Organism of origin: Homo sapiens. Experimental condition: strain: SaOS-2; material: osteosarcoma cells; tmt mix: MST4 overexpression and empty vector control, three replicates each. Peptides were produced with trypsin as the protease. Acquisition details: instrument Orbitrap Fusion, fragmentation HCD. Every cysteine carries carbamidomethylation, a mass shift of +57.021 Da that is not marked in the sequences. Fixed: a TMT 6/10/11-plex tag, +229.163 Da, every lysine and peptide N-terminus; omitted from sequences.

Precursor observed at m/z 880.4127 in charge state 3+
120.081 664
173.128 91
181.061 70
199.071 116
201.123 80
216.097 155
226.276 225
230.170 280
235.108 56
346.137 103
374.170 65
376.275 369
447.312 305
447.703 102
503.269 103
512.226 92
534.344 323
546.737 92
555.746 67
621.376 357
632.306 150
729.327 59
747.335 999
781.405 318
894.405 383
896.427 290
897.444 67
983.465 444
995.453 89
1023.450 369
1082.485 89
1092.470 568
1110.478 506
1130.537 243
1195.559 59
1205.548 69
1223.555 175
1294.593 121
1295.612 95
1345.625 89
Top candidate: SGEEDFESLASQFSDCSSAK
Probability correct: 0.99
PTMs: only the fixed ones
Molecular formula: C105[13C]8H173N25[15N]2O43S
Calculated monoisotopic mass: 2638.2110 Da
Precursor error: +2.0 ppm
Explained intensity: 88%
Bonds covered: 16 of 19
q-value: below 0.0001
Organism: Homo sapiens
Measured neutral mass: 2638.216 Da
Residues whose order the peaks leave open: S1-E3, S11-Q12
Fragment matches: 120.081: imm F; 173.128: int SL-CO; 201.123: int SL; 216.097: int SQ; 230.170: tag ion; 235.108: int FS; 376.275: y1; 447.312: y2; 503.269: b3; 534.344: y3; 621.376: y4; 632.306: b4; 729.327: b5-H2O; 747.335: b5; 781.405: y5; 894.405: b6; 896.427: y6; 983.465: y7; 995.453: y16-H2O++; 1023.450: b7; 1082.485: a8; 1092.470: b8-H2O; 1110.478: b8; 1130.537: y8; 1195.559: a9; 1205.548: b9-H2O; 1223.555: b9; 1294.593: b10; 1345.625: y10